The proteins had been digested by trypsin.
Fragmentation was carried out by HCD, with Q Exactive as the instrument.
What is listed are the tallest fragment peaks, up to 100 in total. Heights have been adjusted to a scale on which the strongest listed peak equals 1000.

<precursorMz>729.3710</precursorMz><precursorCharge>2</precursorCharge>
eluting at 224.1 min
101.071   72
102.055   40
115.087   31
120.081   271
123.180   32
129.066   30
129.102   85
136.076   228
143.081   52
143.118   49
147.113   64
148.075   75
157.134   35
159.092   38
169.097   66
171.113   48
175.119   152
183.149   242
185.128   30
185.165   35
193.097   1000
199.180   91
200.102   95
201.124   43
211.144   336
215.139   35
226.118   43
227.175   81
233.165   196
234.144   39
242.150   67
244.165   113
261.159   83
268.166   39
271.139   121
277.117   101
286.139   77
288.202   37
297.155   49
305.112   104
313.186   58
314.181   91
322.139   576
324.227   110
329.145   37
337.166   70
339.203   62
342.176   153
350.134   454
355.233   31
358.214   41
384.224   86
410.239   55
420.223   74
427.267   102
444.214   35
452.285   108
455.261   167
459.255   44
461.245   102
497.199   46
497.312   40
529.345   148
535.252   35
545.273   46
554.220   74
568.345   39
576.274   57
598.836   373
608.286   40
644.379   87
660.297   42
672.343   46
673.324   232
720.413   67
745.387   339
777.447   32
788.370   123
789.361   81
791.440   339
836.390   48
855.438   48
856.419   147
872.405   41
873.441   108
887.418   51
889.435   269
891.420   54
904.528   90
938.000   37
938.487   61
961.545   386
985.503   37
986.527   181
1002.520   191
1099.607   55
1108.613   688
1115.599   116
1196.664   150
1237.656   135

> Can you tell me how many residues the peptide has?
11 amino acid residues.

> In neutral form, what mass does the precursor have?
Neutral mass: 1456.727 Da; formula: (m/z − 1.00728) × 2.

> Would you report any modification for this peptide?
Yes, report carbamidomethylation on the N-terminus.

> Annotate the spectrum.
175.119 y1+, 288.202 y2+, 529.345 y4+, 791.440 y6+, 904.528 y7+, 961.545 y8+, 1108.613 y9+, 1237.656 y10+, 350.134 b2+, 497.199 b3+, 554.220 b4+, 193.097 a1+, 322.139 a2+, 355.233 QLI internal, 101.071 imm(Q), 102.055 imm(E), 120.081 imm(F), 136.076 imm(Y)

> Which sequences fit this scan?
- (+57.02)-YEFGIFDQLIR (confidence 85%)

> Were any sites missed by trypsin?
None present.

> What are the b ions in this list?
b2, b3 and b4.

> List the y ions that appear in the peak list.
y1, y2, y4, y6, y7, y8, y9 and y10.

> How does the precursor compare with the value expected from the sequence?
The error is -5.2 ppm relative to the theoretical m/z of 729.3748.